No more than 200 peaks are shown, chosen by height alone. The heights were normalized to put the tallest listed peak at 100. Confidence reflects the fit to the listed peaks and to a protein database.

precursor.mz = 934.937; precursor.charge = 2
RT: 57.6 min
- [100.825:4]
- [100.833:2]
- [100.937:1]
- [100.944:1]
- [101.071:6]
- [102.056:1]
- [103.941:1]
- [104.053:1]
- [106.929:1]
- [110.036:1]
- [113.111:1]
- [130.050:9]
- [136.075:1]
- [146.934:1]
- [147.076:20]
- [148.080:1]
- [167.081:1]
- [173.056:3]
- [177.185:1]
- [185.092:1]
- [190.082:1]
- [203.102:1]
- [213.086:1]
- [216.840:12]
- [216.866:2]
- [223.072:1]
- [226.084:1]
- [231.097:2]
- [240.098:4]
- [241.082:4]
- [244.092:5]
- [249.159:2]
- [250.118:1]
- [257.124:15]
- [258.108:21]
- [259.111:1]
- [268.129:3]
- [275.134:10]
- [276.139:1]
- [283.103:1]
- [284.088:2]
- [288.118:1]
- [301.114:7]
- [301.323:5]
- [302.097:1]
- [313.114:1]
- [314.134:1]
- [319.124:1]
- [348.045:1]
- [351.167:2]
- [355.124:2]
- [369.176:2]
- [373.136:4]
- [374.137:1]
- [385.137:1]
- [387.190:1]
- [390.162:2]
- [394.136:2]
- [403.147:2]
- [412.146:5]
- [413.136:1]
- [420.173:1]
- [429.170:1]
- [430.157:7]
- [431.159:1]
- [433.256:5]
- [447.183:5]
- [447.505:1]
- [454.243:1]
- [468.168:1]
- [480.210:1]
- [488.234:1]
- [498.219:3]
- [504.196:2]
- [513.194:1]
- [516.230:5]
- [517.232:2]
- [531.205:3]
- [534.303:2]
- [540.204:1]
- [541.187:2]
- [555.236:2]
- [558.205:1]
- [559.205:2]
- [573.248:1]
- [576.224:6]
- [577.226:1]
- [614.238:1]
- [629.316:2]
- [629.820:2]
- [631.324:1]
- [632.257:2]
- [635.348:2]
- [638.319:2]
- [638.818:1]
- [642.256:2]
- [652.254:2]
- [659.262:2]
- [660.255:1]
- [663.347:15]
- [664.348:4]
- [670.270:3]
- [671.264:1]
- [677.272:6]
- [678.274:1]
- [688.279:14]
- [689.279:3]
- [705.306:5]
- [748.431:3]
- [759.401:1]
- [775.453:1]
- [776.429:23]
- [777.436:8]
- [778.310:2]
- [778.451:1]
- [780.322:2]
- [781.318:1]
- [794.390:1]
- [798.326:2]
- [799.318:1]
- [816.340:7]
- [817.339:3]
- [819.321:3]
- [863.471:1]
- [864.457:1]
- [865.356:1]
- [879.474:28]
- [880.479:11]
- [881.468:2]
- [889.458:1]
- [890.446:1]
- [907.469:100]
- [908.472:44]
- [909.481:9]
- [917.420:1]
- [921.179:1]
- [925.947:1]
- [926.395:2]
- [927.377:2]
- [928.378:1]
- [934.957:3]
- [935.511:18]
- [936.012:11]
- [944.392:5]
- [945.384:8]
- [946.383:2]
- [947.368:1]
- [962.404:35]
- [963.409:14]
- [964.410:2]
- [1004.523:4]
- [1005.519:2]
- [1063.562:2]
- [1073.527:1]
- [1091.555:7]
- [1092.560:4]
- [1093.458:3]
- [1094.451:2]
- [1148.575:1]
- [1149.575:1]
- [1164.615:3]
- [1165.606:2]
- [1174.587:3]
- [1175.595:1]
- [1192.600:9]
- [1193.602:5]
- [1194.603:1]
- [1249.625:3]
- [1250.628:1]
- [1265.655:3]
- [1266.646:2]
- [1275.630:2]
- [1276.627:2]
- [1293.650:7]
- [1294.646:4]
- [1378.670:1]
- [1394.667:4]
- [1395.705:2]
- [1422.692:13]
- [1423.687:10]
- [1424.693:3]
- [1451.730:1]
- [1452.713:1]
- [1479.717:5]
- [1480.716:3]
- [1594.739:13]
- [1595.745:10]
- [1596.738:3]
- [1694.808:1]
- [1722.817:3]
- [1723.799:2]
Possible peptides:
* IYRTELMPSTTEGDQQ, very strong
Modifications: none
Chemical formula: C78H125N21O30S
Monoisotopic mass: 1867.8622 Da
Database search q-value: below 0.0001
Protein match: CKLF-like MARVEL transmembrane domain-containing protein 5 (Cmtm5, Q9D6G9)
What each peak is:
ion	m/z
immonium Q	101.071
immonium E	102.056
immonium M	104.053
y1-17	130.050
immonium Y	136.075
y1	147.076
y1 13C	148.080
int(PS-18)	167.081
int(GD)	173.056
int(PS)	185.092
int(TT)	203.102
int(TE-18)	213.086
int(TE)	231.097
int(DQ)	244.092
a2	249.159
y2-18	257.124
y2-17	258.108
y2-17 13C	259.111
y2	275.134
y2 13C	276.139
int(EGD-18)	284.088
int(TEG)	288.118
int(GDQ)	301.114
int(EGD)	302.097
y3-17	373.136
y3-17 13C	374.137
int(PSTT)	387.190
y3	390.162
int(TEGD)	403.147
y4-18	429.170
y4-17	430.157
y4-17 13C	431.159
b3	433.256
y4	447.183
int(PSTTE)	516.230
int(PSTTE) 13C	517.232
b4	534.303
y5-17	559.205
int(PSTTEG)	573.248
y5	576.224
y5 13C	577.226
a5	635.348
b11-18^2	638.319
b11-18^2 13C	638.818
y6-18	659.262
b5	663.347
b5 13C	664.348
y6	677.272
y6 13C	678.274
a6	748.431
b6-17	759.401
b6	776.429
b6 13C	777.436
y8	865.356
a7	879.474
a7 13C	880.479
b7-18	889.458
b7-17	890.446
b7	907.469
b7 13C	908.472
b7 13C2	909.481
y9-18	944.392
y9-17	945.384
y9-17 13C	946.383
y9	962.404
y9 13C	963.409
y9 13C2	964.410
b8	1004.523
b8 13C	1005.519
a9	1063.562
b9	1091.555
b9 13C	1092.560
a10	1164.615
b10-18	1174.587
b10-18 13C	1175.595
b10	1192.600
b10 13C	1193.602
b10 13C2	1194.603
a11	1265.655
b11-18	1275.630
b11-18 13C	1276.627
b11	1293.650
b11 13C	1294.646
b12	1422.692
b12 13C	1423.687
b12 13C2	1424.693
b13	1479.717
b13 13C	1480.716
b14	1594.739
b14 13C	1595.745
b14 13C2	1596.738

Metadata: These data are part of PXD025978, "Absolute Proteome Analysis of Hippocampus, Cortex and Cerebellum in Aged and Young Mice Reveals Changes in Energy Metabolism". Organism(s): Mus musculus. Recorded for this sample: strain: C57BL/10J; extract: SDS lysate, MED FASP LysC and trypsin digest. Peptides were produced with trypsin as the protease. Fragmentation was carried out by HCD, with Q Exactive HF as the instrument.